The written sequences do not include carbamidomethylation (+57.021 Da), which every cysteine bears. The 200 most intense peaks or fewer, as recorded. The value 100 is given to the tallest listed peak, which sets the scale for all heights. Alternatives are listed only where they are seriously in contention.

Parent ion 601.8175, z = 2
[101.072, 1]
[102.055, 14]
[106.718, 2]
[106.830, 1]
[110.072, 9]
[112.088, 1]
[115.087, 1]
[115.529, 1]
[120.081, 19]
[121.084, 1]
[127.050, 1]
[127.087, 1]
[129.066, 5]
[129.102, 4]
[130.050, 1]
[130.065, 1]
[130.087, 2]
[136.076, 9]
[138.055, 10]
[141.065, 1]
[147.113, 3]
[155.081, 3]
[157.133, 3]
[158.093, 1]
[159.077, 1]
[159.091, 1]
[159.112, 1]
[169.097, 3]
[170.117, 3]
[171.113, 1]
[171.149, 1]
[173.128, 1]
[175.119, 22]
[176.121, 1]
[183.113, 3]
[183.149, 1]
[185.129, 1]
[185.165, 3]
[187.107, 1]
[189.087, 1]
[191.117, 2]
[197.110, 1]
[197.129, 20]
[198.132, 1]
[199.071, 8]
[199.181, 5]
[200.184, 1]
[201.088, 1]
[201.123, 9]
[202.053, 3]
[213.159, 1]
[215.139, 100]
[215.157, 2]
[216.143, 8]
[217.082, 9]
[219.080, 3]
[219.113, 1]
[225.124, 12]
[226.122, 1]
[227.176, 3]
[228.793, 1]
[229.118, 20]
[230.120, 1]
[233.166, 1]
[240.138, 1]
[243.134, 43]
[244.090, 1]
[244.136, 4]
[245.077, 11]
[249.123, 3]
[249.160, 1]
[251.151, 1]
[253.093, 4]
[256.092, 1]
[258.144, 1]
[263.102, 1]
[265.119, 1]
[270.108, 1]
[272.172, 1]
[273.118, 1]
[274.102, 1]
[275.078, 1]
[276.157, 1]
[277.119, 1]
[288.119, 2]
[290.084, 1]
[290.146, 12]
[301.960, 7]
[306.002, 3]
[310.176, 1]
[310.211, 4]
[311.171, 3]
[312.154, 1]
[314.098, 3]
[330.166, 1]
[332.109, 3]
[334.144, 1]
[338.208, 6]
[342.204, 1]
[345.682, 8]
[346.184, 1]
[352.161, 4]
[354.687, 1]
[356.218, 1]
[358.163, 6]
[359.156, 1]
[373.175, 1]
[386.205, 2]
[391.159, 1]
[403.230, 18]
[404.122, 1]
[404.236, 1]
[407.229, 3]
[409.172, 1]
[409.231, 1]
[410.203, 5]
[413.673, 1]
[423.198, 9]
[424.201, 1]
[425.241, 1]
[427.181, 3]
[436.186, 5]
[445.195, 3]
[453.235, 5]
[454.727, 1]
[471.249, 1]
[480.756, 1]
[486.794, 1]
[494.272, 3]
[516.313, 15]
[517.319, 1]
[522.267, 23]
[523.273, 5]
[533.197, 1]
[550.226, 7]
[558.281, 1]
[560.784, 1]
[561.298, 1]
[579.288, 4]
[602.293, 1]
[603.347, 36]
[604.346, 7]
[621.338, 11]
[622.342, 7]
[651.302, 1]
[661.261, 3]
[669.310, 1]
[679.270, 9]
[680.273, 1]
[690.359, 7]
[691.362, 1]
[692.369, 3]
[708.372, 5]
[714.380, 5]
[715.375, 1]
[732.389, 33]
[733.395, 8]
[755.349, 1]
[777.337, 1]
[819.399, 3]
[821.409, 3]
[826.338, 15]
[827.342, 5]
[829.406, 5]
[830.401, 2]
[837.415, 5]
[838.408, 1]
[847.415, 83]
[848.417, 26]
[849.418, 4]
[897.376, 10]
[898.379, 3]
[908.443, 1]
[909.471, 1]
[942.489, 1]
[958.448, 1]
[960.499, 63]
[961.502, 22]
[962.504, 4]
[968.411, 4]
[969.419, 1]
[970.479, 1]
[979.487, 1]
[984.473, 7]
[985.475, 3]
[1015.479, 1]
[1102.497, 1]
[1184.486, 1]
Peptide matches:
1. EIIDESLIDR, probability 99%
PTMs: none | Elemental formula: C51H87N13O20 | Error: +1.2 ppm | Matched intensity: 59% | Cleavages seen: 7 of 9 | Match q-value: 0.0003 | Precursor neutral mass: 1201.620 Da | Order not shown by the fragments: E1-I2, E5-S6
Peak assignments:
  215.139 a2
  847.415 y7
  960.499 y8
  243.134 b2
  732.389 y6
  848.417 y7 13C
  175.119 y1
  961.502 y8 13C
  229.118 internal ID
  403.230 y3
  516.313 y4
  102.055 a1
  290.146 y2
  225.124 b2-H2O
  245.077 internal DE
  217.082 internal ES
  201.123 internal SL
  733.395 y6 13C
  216.143 a2 13C
  199.071 internal ES-H2O
  338.208 b3-H2O
  358.163 internal IDE
  199.181 internal II-CO
  453.235 b4-H2O
  714.380 y6-H2O
  829.406 y7-H2O
  849.418 y7 13C2
  244.136 b2 13C
  962.504 y8 13C2
  227.176 internal II
  332.109 internal DES
  314.098 internal DES-H2O
  183.113 internal SL-H2O
  445.195 internal IDES
  386.205 y3-NH3
  517.319 y4 13C
  942.489 y8-H2O
  158.093 y1-NH3
  200.184 internal II-CO 13C
  669.310 b6-H2O
  342.204 internal IID
  189.087 internal ES-CO
  330.166 internal ESL
  471.249 b4
  404.236 y3 13C
  173.128 internal SL-CO
  273.118 y2-NH3
  480.756 y8 2+
  312.154 internal ESL-H2O
  176.121 y1 13C
  356.218 b3
  230.120 internal ID 13C
  112.088 imm(R-NH3)
Probable co-eluting peptide: HDVAVVSEAAFENCEK (3+), giving y1 147.113, b2 253.093, y2 276.157, b3 352.161, b4 423.198, y3 436.186, b5 522.267, y4 550.226, b6 621.338, y5 679.270, b7 708.372, y6 826.338, b8 837.415, y7 897.376, b9 908.443, y8 968.411, b10 979.487, y10 1184.486

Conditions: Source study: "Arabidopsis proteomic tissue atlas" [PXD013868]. The sample was prepared from Arabidopsis thaliana. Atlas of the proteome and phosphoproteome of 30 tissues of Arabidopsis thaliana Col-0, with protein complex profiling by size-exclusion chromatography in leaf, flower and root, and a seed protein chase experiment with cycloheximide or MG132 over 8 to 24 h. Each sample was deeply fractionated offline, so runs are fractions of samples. Cleaved with trypsin. The peptide ions were fragmented by HCD; the mass spectrometer was Q Exactive HF.